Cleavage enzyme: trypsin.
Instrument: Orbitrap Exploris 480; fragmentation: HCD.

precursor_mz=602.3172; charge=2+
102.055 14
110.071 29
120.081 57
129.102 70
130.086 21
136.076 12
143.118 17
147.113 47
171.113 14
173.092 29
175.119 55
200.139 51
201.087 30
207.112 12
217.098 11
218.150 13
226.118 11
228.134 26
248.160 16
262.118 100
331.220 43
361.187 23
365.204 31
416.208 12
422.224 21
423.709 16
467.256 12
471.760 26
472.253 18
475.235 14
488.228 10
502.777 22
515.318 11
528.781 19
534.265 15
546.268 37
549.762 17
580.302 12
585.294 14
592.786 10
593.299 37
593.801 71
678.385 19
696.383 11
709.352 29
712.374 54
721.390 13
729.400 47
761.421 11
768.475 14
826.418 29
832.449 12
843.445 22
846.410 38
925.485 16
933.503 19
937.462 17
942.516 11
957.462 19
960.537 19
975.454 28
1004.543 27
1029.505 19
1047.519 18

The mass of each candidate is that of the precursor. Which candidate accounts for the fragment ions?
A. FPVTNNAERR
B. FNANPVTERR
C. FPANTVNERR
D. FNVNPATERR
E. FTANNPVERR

Answer: D (FNVNPATERR). Matched b and y ions: 4 for A, 7 for B, 4 for C, 13 for D and 4 for E.

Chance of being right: 0.99
Fragment matches: 175.12 is y1, 331.22 is y2, 729.40 is y6, 365.20 is y6^2, 843.45 is y7, 422.22 is y7^2, 942.52 is y8, 471.76 is y8^2, 528.78 is y9^2, 262.12 is b2, 361.19 is b3, 475.24 is b4, 1029.51 is b9, 712.37 is y6-NH3, 826.42 is y7-NH3, 925.49 is y8-NH3, 593.80 is precursor-NH3^2, 173.09 is int(AT), 102.06 is imm. E, 120.08 is imm. F